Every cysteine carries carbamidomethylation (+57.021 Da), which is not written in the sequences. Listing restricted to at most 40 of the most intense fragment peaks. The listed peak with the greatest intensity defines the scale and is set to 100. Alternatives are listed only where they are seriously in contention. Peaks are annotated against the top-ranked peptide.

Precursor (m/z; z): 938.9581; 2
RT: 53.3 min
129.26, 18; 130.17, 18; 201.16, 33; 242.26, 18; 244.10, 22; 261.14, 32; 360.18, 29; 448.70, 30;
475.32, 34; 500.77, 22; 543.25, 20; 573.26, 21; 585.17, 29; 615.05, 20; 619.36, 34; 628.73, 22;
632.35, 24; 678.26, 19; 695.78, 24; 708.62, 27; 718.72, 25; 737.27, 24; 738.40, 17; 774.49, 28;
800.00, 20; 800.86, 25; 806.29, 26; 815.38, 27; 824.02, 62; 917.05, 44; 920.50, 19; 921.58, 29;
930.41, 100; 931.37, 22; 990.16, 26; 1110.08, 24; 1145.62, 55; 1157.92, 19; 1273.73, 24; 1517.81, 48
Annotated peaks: {"y2": 261.14, "y3": 360.18, "y4": 475.32, "y14^2": 824.02, "b5": 573.26, "b10": 1145.62, "b11": 1273.73, "b13": 1517.81, "y1-H2O": 129.26, "y2-NH3": 244.10, "precursor-H2O^2": 930.41}
Possible sequences:
* TERADLMNTIQEDVNK (99%)
Modifications: none | Chemical formula: C76H129N23O30S | Calculated monoisotopic mass: 1875.8996 Da | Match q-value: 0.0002 | Stretches of unproven order: T1-E2, R3-D5, L6-I10, N15-K16

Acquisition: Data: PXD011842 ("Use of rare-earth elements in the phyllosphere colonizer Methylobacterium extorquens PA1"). The analysed material came from Methylorubrum extorquens PA1. The study examines how rare-earth elements such as La3+ regulate methanol dehydrogenases and other proteins in the phyllosphere bacterium Methylobacterium extorquens PA1. Proteomes of bacteria recovered from Arabidopsis thaliana leaves (in planta) were compared with those of bacteria grown on plates, and La3+-regulated proteins were identified in defined media. The sample: strain: PA1; material: bacterial cells. The proteins had been digested by trypsin. MS/MS on Orbitrap Fusion, fragmentation by HCD. Fragment masses are of low resolution, good to about 0.5 m/z.